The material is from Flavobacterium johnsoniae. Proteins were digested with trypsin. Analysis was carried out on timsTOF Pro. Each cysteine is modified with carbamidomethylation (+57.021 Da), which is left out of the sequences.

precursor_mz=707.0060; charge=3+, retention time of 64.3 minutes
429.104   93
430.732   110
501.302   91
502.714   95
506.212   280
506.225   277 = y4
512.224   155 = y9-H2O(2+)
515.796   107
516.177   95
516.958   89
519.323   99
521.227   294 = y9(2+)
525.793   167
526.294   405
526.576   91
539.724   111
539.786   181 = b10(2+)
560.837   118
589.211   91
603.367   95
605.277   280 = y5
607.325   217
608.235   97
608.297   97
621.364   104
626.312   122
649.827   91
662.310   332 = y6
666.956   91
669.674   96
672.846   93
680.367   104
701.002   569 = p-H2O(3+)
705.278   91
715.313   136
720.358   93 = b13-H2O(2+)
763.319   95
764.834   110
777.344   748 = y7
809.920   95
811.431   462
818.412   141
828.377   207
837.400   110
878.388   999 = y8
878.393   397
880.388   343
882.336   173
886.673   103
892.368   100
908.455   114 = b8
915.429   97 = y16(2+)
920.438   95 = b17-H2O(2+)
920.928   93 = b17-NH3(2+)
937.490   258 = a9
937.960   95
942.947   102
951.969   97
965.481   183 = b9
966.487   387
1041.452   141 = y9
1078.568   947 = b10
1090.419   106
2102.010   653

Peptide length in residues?
Length: 19 residues.

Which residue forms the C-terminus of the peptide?
R (arginine).

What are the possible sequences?
FAALRDYAGLYTDGVDESR [almost certain]

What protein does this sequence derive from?
TonB-linked outer membrane protein, SusC/RagA family (SAMN05444388_11739, A0A1M5VFT2), residues 268 to 286.

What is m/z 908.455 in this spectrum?
That peak, m/z 908.455, is b8: the first 8 residues (FAALRDYA), charge 1+.

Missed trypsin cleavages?
1 altogether: after R5.